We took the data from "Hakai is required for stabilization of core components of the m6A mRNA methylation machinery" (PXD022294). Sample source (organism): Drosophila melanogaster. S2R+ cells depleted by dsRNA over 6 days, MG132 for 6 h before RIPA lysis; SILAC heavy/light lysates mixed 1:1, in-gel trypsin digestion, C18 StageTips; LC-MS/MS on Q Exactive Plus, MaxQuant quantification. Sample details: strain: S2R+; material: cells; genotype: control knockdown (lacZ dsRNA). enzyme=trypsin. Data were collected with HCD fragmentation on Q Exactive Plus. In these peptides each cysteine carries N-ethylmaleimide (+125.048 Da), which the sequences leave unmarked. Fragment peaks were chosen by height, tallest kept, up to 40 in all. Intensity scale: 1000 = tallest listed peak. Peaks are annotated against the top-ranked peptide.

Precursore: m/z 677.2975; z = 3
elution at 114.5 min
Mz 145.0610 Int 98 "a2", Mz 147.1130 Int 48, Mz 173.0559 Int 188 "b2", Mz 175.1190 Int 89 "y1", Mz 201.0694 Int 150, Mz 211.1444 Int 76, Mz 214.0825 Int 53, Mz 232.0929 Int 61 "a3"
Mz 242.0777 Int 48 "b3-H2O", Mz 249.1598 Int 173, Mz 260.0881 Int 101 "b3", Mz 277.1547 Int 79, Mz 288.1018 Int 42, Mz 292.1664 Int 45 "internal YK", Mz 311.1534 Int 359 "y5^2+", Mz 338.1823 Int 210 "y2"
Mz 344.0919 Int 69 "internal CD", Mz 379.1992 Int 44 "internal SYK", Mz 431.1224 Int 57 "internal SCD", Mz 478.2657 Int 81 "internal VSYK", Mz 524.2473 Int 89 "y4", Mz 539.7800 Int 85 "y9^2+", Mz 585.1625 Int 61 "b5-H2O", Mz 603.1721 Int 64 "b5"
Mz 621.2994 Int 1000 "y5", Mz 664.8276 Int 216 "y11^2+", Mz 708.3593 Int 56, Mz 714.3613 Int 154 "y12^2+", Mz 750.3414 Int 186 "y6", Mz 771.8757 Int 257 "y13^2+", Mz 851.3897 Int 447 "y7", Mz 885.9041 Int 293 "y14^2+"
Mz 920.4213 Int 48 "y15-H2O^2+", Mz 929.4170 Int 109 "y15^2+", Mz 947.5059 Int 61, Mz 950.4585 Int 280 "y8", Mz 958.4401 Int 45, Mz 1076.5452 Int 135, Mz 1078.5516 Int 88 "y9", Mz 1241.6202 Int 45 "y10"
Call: DGSCDVSYKVTEPGEYR
Probability correct: 0.99
Other contenders: none close
Modifications: only the fixed ones
Molecular formula: C86H128N22O33S
Theoretical neutral mass: 2028.8735 Da
Explained intensity: 84%
Backbone bonds with an ion: 14 of 16
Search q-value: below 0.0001
Residues whose order the peaks leave open: D1-G2, G14-E15